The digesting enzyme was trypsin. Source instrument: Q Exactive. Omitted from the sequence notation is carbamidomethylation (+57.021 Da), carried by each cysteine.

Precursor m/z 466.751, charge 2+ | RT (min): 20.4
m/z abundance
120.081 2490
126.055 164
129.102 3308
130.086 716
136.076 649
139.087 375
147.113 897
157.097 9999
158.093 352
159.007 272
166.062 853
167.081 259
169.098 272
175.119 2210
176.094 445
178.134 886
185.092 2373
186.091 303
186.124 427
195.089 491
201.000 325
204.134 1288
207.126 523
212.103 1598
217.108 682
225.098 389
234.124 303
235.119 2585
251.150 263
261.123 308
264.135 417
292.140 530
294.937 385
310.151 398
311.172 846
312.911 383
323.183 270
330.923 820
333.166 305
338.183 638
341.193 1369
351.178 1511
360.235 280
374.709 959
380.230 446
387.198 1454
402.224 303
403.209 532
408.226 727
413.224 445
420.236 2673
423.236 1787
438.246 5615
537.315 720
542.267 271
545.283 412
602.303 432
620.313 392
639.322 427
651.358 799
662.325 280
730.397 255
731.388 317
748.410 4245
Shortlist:
  SPPNVPHGK | firm
Formula: C41H65N13O12 | Bond coverage: 8 of 8 | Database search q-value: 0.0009 | Peptide ends: one end was not made by the enzyme | Stretches of unproven order: none
Annotation:
129.10	y1-H2O
130.09	y1-NH3
147.11	y1
157.10	a2
167.08	b2-H2O
185.09	b2
186.12	y2-H2O
195.09	HG internal
204.13	y2
207.13	PH-CO internal
212.10	PN internal
235.12	PH internal
264.14	b3-H2O
292.14	PHG internal
311.17	PNV internal
323.18	y3-H2O
341.19	y3
374.71	y7++
408.23	PPNV internal
420.24	y4-H2O
423.24	y8++
438.25	y4
537.32	y5
545.28	PNVPH internal
602.30	PNVPHG internal
651.36	y6
731.39	y7-NH3
748.41	y7